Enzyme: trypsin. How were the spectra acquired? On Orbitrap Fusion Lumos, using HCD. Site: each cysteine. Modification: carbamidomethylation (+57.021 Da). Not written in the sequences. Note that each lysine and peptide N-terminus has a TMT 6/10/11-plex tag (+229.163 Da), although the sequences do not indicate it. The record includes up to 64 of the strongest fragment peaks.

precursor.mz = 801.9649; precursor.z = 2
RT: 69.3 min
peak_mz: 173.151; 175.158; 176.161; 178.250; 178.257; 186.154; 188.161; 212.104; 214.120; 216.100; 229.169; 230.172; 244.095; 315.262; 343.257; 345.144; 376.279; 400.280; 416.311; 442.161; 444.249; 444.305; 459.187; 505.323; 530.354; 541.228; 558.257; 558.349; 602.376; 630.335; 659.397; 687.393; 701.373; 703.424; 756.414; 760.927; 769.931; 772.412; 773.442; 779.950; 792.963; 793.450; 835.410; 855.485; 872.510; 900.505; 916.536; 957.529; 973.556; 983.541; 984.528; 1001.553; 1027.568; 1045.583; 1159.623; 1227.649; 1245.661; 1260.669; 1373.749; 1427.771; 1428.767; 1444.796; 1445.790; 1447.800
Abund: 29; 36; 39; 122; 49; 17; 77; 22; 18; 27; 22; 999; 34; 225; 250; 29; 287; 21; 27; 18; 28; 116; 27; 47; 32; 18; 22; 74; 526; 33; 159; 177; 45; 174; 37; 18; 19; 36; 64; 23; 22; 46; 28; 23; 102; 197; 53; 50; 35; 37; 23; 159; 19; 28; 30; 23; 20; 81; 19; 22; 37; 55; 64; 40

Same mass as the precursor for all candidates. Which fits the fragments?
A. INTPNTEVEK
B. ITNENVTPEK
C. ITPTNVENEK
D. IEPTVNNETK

ITNENVTPEK, listed as B. Matches (b and y ions) = 7 for A, 15 for B, 7 for C and 4 for D.

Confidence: very high
Fragment assignments: 230.172 [intact tag], 602.376 [y3+], 376.279 [y1+], 343.257 [b1+], 315.262 [a1+], 900.505 [b6+], 687.393 [b4+], 703.424 [y4+], 659.397 [a4+], 1001.553 [b7+], 444.305 [b2+], 872.510 [a6+], 1260.669 [y9+], 558.349 [b3+], 916.536 [y6+], 505.323 [y2+], 793.450 [prec-NH3++], 983.541 [b7-H2O+], 973.556 [a7+], 244.095 [NE internal], 530.354 [a3+], 1159.623 [y8+], 345.144 [TNE internal], 1045.583 [y7+], 459.187 [TNEN internal], 216.100 [TN internal], 416.311 [a2+], 984.528 [b7-NH3+], 1227.649 [b9+], 792.963 [prec-H2O++], 1027.568 [y7-H2O+], 214.120 [NV internal]